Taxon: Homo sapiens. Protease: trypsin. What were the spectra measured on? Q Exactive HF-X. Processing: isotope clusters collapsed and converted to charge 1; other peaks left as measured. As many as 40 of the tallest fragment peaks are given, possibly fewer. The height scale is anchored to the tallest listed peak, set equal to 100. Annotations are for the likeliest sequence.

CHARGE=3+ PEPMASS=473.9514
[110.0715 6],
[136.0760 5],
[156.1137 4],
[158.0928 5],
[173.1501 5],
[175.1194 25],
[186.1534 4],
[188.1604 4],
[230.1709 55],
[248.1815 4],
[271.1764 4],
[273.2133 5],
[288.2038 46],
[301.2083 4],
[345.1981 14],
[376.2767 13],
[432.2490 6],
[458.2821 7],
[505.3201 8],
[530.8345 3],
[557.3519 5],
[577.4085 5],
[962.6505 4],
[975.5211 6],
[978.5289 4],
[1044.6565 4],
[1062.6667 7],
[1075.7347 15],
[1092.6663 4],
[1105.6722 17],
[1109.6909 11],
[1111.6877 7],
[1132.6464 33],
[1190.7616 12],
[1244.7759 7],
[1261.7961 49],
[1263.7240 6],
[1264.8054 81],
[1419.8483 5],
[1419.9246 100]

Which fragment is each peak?
158.09 y1-NH3; 175.12 y1; 230.17 whole tag; 271.18 y2-NH3; 273.21 a1; 288.20 y2; 301.21 b1; 432.25 b2; 1132.65 b6; 1419.85 prec

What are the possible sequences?
(tmt)-AMVEK(tmt)DIR (confidence 98%)

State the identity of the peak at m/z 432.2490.
At m/z 432.2490 the ion is b2, which denotes the first 2 residues (AM), charge 1+.

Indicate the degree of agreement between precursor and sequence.
Against the calculated m/z of 473.9513, the error is +0.2 ppm.

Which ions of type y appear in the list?
y1 and y2.

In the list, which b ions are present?
b1, b2 and b6.